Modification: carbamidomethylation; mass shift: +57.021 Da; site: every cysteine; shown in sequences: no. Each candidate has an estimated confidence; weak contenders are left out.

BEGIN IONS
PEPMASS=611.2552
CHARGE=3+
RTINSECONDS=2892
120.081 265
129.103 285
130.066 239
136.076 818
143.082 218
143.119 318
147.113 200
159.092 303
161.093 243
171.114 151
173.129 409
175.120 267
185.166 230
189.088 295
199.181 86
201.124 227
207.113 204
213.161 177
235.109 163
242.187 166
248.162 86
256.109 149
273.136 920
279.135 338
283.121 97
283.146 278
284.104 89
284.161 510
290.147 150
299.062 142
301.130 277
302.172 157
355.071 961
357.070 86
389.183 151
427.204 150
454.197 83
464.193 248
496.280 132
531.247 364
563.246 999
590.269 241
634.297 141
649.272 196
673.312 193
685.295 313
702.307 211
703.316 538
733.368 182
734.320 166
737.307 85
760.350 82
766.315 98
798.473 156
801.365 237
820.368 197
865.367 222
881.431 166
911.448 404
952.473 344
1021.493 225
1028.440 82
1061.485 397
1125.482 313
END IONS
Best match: NWYAGDPYQM[Oxidation]YHDR
ID confidence: high, 99%
Modified residues: oxidation on M10
Precursor error: +1.0 ppm
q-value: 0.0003
From protein: Large ribosomal subunit protein bL35m (Mrpl35, Q9CQL6)
Measured neutral mass: 1830.744 Da
Ions assigned:
136.076,immonium Y
159.092,immonium W
175.120,y1
273.136,a2
283.121,b2-H2O
284.104,b2-NH3
290.147,y2
301.130,b2
389.183,internal PYQ
427.204,y3
464.193,b3
531.247,y8-CH4SO^2
563.246,y8^2
590.269,y4
649.272,y10^2
673.312,y5-CH4SO
734.320,y12-CH4SO^2
737.307,y5
766.315,y12^2
801.365,y6-CH4SO
865.367,y6
1028.440,y7
1061.485,y8-CH4SO
1125.482,y8

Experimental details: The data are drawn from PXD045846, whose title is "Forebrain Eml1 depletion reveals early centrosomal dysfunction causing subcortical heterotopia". Sampled organism(s): Mus musculus. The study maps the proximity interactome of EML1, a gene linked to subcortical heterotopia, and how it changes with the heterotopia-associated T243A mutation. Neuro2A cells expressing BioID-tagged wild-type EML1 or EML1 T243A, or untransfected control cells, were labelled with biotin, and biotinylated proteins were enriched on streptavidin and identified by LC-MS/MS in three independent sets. Recorded for this sample: strain: Neuro2A; material: cells; genotype: BioID-EML1 wild type; treatment: biotin; dose: 0.05 mM; extract: streptavidin pull-down of biotinylated proteins. Peptides were generated by digestion with trypsin. Run on Q Exactive, fragmented with HCD.